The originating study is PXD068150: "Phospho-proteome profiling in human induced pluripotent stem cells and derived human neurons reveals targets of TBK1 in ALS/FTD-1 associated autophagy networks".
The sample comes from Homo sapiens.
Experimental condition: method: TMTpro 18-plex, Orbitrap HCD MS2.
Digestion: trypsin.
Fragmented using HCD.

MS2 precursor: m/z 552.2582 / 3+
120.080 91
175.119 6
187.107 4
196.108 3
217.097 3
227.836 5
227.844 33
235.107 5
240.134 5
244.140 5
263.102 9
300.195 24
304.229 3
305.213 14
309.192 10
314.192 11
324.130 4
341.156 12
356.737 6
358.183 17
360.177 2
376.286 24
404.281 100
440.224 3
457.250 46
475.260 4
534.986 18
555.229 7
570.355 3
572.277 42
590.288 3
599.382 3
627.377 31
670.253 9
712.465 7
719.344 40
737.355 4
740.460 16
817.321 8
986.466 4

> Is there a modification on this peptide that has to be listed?
Yes, it has a TMTpro tag on the N-terminus, phosphorylation on S3 and phosphorylation on S10.

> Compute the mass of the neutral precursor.
The value is 1653.753 Da, the product of (m/z − 1.00728) and 3.

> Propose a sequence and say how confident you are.
[TMTpro]-VPS[Phospho]GIFDVNS[Phospho]R
ID confidence: 0.99
Also possible: none

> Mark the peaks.
120.080 is Imm-F | 175.119 is y(1) | 235.107 is int. FD-CO | 244.140 is y(2)-H3PO4 | 263.102 is int. FD | 305.213 is cleaved tag | 358.183 is y(3)-H3PO4 | 360.177 is y(6)-H3PO4++ | 376.286 is a(1) | 404.281 is b(1) | 457.250 is y(4)-H3PO4 | 555.229 is y(4) | 570.355 is b(3)-H3PO4 | 572.277 is y(5)-H3PO4 | 627.377 is b(4)-H3PO4 | 670.253 is y(5) | 719.344 is y(6)-H3PO4 | 740.460 is b(5)-H3PO4 | 817.321 is y(6)

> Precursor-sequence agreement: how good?
Taking 552.2569 as the calculated m/z, the error equals +2.3 ppm.

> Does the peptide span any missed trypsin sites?
It has none.

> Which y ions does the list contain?
y1, y4, y5 and y6.

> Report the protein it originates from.
DENN domain-containing protein 4C (DENND4C, Q5VZ89), residues 987 to 997.